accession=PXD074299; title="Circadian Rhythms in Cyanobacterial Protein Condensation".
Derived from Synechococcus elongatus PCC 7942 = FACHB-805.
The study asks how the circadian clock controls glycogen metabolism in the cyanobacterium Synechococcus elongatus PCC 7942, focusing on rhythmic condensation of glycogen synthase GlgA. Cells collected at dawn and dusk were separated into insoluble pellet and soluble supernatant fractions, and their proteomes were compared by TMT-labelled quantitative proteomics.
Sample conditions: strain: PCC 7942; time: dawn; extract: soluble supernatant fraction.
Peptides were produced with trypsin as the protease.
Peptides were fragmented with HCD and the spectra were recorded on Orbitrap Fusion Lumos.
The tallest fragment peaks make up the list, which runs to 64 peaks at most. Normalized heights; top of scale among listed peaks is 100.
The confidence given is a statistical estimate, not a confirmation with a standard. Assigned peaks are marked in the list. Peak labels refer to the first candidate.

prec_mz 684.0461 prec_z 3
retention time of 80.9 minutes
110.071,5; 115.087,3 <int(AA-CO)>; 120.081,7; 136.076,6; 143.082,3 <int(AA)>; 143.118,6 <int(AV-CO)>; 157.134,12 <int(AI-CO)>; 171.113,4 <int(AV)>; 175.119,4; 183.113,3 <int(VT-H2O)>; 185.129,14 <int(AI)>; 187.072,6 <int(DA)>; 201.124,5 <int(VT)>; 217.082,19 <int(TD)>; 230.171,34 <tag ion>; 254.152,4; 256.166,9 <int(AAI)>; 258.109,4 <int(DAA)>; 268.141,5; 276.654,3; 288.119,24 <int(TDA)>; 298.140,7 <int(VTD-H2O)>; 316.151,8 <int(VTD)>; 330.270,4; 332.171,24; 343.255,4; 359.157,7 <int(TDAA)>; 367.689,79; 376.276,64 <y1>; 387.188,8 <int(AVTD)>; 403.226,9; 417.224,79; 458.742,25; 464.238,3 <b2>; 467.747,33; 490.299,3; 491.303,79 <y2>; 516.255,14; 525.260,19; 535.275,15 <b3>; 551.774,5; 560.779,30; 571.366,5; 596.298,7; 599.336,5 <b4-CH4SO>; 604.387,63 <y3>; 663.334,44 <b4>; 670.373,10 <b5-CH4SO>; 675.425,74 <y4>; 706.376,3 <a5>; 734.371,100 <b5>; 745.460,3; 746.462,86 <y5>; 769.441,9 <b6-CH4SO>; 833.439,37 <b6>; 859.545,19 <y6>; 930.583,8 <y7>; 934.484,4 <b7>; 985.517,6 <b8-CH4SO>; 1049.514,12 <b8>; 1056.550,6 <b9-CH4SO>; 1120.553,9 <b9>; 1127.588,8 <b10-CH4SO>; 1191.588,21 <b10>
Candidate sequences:
#1 (tmt)-M(ox)SAQAVTDAAIAAIDK(tmt)	99%
Mods: a TMT 6/10/11-plex tag on the N-terminus, oxidation on M1 and a TMT 6/10/11-plex tag on K16; Monoisotopic mass: 2049.1182 Da; Matched intensity: 70%; Source protein: 2,3-bisphosphoglycerate-independent phosphoglycerate mutase (gpmI, Q31R18); Neutral mass: 2049.116 Da